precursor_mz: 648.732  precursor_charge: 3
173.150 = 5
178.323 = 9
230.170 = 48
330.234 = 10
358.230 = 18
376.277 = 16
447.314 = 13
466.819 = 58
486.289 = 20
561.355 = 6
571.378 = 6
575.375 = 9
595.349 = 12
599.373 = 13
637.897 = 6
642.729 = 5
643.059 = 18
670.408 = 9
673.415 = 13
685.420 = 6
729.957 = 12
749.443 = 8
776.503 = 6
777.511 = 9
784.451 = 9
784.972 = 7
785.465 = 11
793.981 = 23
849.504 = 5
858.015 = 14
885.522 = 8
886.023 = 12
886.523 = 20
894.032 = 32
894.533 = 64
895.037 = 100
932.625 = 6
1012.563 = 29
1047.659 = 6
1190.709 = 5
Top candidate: [TMT6plex]-QQIANLDK[TMT6plex]QAK[TMT6plex]
Match confidence: very high
Modified residues: a TMT 6/10/11-plex tag on the N-terminus, a TMT 6/10/11-plex tag on K8 and a TMT 6/10/11-plex tag on K11
Elemental formula: C77[13C]12H153N20[15N]3O24
Bond coverage: 10 of 10
Taxon: Homo sapiens
Matched peaks:
376.277 y1 +K[TMT6plex]
447.314 y2 +A
575.375 y3 +Q
932.625 y4 +K[TMT6plex]
466.819 y4²⁺
1047.659 y5 +D
637.897 y7²⁺ +NL
673.415 y8²⁺ +A
729.957 y9²⁺ +I
793.981 y10²⁺ +Q
358.230 b1 +[TMT6plex]-Q
486.289 b2 +Q
599.373 b3 +I
670.408 b4 +A
784.451 b5 +N
1012.563 b7 +LD
685.420 b8²⁺ +K[TMT6plex]
749.443 b9²⁺ +Q
330.234 a1
571.378 a3
642.729 p-H2O³⁺
643.059 p-NH3³⁺
230.170 intact tag

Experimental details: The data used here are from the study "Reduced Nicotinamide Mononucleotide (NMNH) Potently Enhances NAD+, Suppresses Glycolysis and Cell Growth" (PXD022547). The sample was prepared from Homo sapiens. The protease here was trypsin. For these measurements the instrument was Orbitrap Fusion Lumos and fragmentation was done by HCD.